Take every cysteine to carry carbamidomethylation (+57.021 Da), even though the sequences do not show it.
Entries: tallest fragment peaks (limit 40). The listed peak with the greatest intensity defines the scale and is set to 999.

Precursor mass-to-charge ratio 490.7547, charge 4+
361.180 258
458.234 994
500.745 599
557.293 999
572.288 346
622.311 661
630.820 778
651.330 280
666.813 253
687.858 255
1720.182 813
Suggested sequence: FKDKESHQIFLEPEGR 0.90
Cleavages seen: 4 of 15; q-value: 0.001; Precursor neutral mass: 1958.990 Da
Explained peaks:
361.180 258 y3
458.234 994 y4
500.745 599 b8²⁺
557.293 999 ?
572.288 346 ?
622.311 661 b10-NH3²⁺
630.820 778 b10²⁺
651.330 280 ?
666.813 253 ?
687.858 255 ?
1720.182 813 ?

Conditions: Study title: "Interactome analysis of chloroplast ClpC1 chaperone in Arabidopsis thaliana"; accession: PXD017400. The sample analysed here came from Arabidopsis thaliana. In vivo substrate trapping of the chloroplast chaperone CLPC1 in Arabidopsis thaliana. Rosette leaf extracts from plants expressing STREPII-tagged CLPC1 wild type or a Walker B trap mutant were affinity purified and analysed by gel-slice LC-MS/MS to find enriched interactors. Sample conditions: material: rosette leaf, StrepTactin affinity eluate. The proteins had been digested by trypsin. The instrument in this experiment was Q Exactive.